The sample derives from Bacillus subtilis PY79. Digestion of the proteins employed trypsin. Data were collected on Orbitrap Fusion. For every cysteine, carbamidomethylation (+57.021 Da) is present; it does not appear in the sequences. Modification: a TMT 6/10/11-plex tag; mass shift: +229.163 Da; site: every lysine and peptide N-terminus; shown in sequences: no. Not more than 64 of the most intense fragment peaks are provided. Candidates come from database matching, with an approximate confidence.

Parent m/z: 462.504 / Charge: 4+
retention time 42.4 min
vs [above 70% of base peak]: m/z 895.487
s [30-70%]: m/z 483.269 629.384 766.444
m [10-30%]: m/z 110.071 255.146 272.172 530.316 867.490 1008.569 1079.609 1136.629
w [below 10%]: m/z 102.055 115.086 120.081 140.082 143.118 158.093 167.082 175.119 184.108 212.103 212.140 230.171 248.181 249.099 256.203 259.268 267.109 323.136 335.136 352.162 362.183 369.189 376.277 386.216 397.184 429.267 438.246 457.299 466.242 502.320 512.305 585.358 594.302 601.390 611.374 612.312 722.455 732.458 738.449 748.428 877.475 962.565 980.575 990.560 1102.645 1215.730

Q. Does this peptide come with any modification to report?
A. No, nothing to report.

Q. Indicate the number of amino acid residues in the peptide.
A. Length: 16 residues.

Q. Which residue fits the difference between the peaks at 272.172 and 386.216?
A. The spacing of 114.044 matches asparagine (N), whose residue mass is 114.043.

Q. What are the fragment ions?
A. 102.055 (immonium E) | 110.071 (immonium H) | 158.093 (y1-NH3) | 175.119 (y1) | 184.108 (internal-PN-CO) | 212.103 (internal-PN) | 230.171 (cleaved tag) | 249.099 (internal-HE-H2O) | 255.146 (y2-NH3) | 267.109 (internal-HE) | 272.172 (y2) | 369.189 (y3-NH3) | 386.216 (y3) | 429.267 (b3) | 466.242 (y4-NH3) | 483.269 (y4) | 502.320 (a4) | 512.305 (b4-H2O) | 530.316 (b4) | 594.302 (y5-H2O) | 601.390 (a5) | 611.374 (b5-H2O) | 612.312 (y5) | 629.384 (b5) | 738.449 (a6) | 748.428 (b6-H2O) | 766.444 (b6) | 867.490 (a7) | 877.475 (b7-H2O) | 895.487 (b7) | 980.575 (a8) | 990.560 (b8-H2O) | 1008.569 (b8) | 1079.609 (b9) | 1136.629 (b10)

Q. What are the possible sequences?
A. AGATVHELAGVEPNPR - 0.99

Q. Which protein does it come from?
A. Probable NADH-dependent butanol dehydrogenase 1 (yugJ, O05239), residues 58 to 73.